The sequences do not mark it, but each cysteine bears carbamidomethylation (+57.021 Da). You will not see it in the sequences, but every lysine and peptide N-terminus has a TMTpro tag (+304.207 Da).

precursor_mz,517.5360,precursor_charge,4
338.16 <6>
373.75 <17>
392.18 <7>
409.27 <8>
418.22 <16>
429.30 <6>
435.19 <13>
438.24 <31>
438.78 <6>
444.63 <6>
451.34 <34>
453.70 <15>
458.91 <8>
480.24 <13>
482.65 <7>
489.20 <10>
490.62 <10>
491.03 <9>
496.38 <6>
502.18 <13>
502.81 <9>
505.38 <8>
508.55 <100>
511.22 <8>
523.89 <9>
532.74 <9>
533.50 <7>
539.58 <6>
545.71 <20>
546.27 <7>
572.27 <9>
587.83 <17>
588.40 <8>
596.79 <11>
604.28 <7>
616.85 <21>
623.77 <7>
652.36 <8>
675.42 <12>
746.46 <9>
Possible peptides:
#1 LGEAAEQSAAPTGEK (very strong, 99%)
Calculated mass: 2066.1141 Da; Mass error: +0.4 ppm; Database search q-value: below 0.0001; Protein: OpcA, an allosteric effector of glucose-6-phosphate dehydrogenase, actinobacterial (KY5_1862, A0A291Q515); Organism: Streptomyces formicae; Observed mass: 2066.115 Da
Ion assignments: y1 451.34, y7++ 489.20, y8++ 532.74, y9++ 596.79, b1 418.22, b3 604.28, b4 675.42, b5 746.46, b6++ 438.24, b7++ 502.18, b8++ 545.71, b10++ 616.85

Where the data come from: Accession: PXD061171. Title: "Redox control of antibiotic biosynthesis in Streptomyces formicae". The biological source of the sample is Streptomyces formicae. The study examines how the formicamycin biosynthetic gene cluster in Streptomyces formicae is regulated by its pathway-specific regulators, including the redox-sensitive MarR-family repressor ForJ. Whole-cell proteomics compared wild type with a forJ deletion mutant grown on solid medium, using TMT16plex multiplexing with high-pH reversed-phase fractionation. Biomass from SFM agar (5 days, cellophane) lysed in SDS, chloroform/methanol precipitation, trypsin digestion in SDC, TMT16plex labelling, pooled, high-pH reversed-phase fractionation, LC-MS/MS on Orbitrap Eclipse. Conditions of this sample: material: whole-cell biomass; medium: SFM agar; time: 5 days growth. Digestion protease: trypsin. MS2 spectra: CID, acquired on Orbitrap Eclipse. Fragments were measured at unit resolution, so match them within 0.5 m/z.